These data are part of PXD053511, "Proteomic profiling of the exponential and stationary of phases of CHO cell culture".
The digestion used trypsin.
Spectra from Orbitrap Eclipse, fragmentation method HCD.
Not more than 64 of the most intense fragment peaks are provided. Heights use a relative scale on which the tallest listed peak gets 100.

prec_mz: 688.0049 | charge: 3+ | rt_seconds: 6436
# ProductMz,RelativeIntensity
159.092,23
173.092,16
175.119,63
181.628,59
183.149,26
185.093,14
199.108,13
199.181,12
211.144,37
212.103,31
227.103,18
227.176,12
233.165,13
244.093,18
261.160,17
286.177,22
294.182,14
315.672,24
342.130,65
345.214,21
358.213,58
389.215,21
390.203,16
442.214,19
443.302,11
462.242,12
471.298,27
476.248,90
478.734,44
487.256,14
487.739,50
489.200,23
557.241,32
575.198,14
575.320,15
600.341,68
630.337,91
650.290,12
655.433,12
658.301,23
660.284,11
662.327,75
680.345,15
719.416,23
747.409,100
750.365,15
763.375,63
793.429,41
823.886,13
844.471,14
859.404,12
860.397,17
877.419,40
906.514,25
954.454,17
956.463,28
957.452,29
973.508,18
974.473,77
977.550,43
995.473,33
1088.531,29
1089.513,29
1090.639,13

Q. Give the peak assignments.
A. y(1) (175.12) | y(3) (389.22) | y(4) (476.25) | y(5) (662.33) | y(6) (763.38) | y(7) (877.42) | y(8) (974.47) | y(8)++ (487.74) | y(11)++ (658.30) | b(2) (211.14) | b(3) (358.21) | b(4) (471.30) | b(5) (600.34) | b(6) (747.41) | b(7) (844.47) | b(8) (973.51) | b(9) (1088.53) | y(7)-H2O (859.40) | y(7)-NH3 (860.40) | y(8)-H2O (956.46) | y(8)-NH3 (957.45) | y(8)-H2O++ (478.73) | a(2) (183.15) | a(4) (443.30) | a(6) (719.42) | internal PE-CO (199.11) | internal PN (212.10) | internal PE (227.10) | internal LF-CO (233.17) | internal LF (261.16) | internal PED (342.13) | internal FLE (390.20) | internal LEFP (487.26) | internal FPED (489.20) | Imm-W (159.09)

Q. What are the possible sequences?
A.
* PLFLEFPEDPNTWSVDR | 0.99

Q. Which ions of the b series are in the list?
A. b2, b3, b4, b5, b6, b7, b8 and b9.

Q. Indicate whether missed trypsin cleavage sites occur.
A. None present.

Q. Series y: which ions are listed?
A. y1, y3, y4, y5, y6, y7, y8 and y11.

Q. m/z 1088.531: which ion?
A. Ion: b(9). m/z: 1088.531. Corresponds to the first 9 residues (PLFLEFPED), charge 1+.